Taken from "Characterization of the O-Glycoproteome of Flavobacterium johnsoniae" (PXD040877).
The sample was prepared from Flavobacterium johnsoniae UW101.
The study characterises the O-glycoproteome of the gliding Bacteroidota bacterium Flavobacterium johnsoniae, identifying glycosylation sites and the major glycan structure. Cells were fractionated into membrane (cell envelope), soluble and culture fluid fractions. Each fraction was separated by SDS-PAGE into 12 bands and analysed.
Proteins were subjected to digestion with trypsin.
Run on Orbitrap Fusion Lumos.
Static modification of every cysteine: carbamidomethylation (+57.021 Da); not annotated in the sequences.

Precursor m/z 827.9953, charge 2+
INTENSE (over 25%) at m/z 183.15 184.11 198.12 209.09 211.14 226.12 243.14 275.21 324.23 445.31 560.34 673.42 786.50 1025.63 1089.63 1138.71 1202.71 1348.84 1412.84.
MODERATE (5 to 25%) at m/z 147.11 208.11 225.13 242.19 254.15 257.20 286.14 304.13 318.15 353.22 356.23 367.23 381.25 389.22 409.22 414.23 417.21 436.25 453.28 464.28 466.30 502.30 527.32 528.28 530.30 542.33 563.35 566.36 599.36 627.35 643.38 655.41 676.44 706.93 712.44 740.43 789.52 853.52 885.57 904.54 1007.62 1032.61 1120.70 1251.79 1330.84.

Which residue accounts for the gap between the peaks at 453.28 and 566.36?
The observed gap, 113.08, agrees with the residue mass of leucine or isoleucine (L/I), 113.08.

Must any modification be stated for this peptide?
Yes, as follows: oxidation on M7 and deamidation on N11.

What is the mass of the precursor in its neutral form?
Subtract 1.00728 from the m/z and multiply the result by 2: 1653.976 Da.

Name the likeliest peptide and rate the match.
* NKPILGM(+15.99)VIIN(+0.98)GLKK 99%

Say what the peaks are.
560.34 [y(5)+], 445.31 [y(4)+], 1348.84 [y(13)-CH4SO+], 226.12 [b(2)-NH3+], 1025.63 [y(10)-CH4SO+], 1138.71 [y(11)-CH4SO+], 673.42 [y(6)+], 1089.63 [y(10)+], 1412.84 [y(13)+], 243.14 [b(2)+], 1202.71 [y(11)+], 324.23 [PIL internal], 786.50 [y(7)+], 275.21 [y(2)+], 627.35 [PILGM(+15.99)V internal], 706.93 [y(13)++], 885.57 [y(8)+], 417.21 [LGM(+15.99)V internal], 528.28 [PILGM(+15.99) internal], 304.13 [GM(+15.99)V internal], 225.13 [b(2)-H2O+], 318.15 [LGM(+15.99) internal], 436.25 [b(4)-NH3+], 381.25 [PILG internal], 453.28 [b(4)+], 1251.79 [y(12)-CH4SO+], 147.11 [y(1)+], 286.14 [IN(+0.98)G internal], 566.36 [b(5)+], 257.20 [y(2)-H2O+], 414.23 [N(+0.98)GLK internal], 1032.61 [y(9)+]

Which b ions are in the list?
b2, b4 and b5.

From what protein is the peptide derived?
DUF2147 domain-containing protein (Fjoh_3486, A5FE62), residues 75 to 89.

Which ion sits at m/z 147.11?
The ion y(1)+ accounts for m/z 147.11: the last residue (K), charge 1+.